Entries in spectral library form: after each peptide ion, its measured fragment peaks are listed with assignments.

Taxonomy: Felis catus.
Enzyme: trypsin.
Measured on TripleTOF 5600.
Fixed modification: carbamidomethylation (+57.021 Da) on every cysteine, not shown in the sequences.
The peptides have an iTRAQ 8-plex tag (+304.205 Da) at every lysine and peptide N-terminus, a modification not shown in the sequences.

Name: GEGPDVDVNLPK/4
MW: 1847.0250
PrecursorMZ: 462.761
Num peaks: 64
127.0882 6
129.1031 7
136.0756 20
139.0867 13
141.0933 15
143.1053 20
145.1011 10
145.1127 9
147.1094 12
149.1157 9
155.0829 7
158.0826 7
160.0885 6
162.0944 8
175.1204 6
183.1124 5
187.1089 17
197.0915 6
201.1849 50
203.1844 22
205.1906 23
213.0882 20
215.1016 11
215.1186 6
219.1942 32
221.1936 14
223.2011 10
270.1090 15 internal GPD
284.1789 5
304.2269 7
305.2108 30 tag ion
305.2125 29
362.2307 38 b1
376.2494 7
390.3034 6
400.2342 8
418.2942 34
427.1811 20 internal PDVD
434.2478 11
434.2632 6
451.2816 9
451.3165 90 y1
452.3143 10
491.2599 26
491.2774 39 b2
497.2785 11
548.2749 18
548.2975 31 b3
548.3646 100 y2
548.3837 30
565.3624 8
681.3669 6
695.3682 11
695.3941 6
760.3420 15
760.3653 29
760.3856 45 b5
925.5356 19
956.4318 6
974.4327 21
974.4695 51 b7
974.5087 12
974.5264 6
1093.6815 12
Conf.: 99%

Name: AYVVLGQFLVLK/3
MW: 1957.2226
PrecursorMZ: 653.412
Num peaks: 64
129.1001 3
136.0743 2 imm(Y)
139.0847 3
141.0901 4
143.0974 3
143.1085 5
145.1024 7
147.1079 4
149.1156 3
169.0584 2
171.1119 4 internal LG
185.1629 8 internal VL-CO
186.0864 10 internal GQ
188.1379 4
201.1819 18
203.1825 9
205.1889 7
213.1570 5 internal VL
215.1187 3
219.1919 12
221.1930 7
223.1990 6
231.1153 5
233.1296 2
233.1636 5 internal FL-CO
248.1377 2
261.1595 5 internal FL
288.1335 2
299.1710 8 internal LGQ
305.2083 7 tag ion
333.1544 4 internal GQF
348.2496 2 a1
376.2458 34 b1
450.3129 2
451.3141 47 y1
511.3134 13 a2
538.3080 3
539.3103 61 b2
564.3975 45 y2
610.3861 11 a3
611.3727 2
637.3674 3
637.3864 2
638.3774 4
638.3798 100 b3
663.4683 25 y3
709.4530 6 a4
736.4360 3
737.4429 10
737.4464 93 b4
776.5527 11 y4
850.5298 27 b5
850.5611 3
851.5211 3
907.5162 2
907.5474 4
907.5502 11 b6
924.5772 8
924.6161 4
1007.6004 2
1035.6129 37 b7
1182.6411 3
1182.6752 13 b8
1182.7112 3
Conf.: 99%